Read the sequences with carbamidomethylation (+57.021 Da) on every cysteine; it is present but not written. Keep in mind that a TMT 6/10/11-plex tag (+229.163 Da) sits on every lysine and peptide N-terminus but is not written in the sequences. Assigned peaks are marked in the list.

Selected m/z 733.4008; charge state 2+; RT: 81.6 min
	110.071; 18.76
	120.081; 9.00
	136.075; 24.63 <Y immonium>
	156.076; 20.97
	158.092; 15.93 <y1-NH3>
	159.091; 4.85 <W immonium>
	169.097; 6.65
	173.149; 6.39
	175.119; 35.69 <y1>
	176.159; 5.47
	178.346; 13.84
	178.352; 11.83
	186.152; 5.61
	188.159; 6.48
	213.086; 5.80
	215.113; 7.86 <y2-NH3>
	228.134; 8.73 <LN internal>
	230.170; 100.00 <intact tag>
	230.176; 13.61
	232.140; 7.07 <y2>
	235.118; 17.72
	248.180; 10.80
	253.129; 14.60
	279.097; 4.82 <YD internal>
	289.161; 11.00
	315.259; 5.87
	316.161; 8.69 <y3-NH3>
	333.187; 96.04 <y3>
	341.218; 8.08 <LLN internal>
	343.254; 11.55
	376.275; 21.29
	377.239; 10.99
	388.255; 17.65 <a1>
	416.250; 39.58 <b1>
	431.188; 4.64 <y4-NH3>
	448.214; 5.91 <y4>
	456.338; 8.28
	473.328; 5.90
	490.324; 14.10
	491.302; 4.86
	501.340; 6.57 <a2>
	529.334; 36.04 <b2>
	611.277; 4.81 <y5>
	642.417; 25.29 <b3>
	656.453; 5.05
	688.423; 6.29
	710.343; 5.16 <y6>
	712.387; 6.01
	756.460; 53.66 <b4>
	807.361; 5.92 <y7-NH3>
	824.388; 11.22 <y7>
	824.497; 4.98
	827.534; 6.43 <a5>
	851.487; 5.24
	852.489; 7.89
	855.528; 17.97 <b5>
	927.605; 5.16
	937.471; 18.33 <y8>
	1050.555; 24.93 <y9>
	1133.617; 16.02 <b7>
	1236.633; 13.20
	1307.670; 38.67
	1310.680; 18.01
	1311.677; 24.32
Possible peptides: {"WLLNVYDTGR": "high"}
PTMs: only the fixed ones | Precursor mass error: -3.9 ppm | Explained intensity: 61% | Bonds covered: 9 of 9 | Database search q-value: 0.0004 | Specificity: one end was not made by the enzyme | Order not fixed by the main ion series: none

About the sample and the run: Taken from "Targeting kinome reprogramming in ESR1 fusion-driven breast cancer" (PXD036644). Organisms in this study: Homo sapiens and Mus musculus. Sample details: material: patient-derived xenograft tumor; clinical group: ER-positive breast cancer; fraction: 04. Cleavage enzyme: trypsin. The peptide ions were fragmented by HCD; the mass spectrometer was LTQ Orbitrap.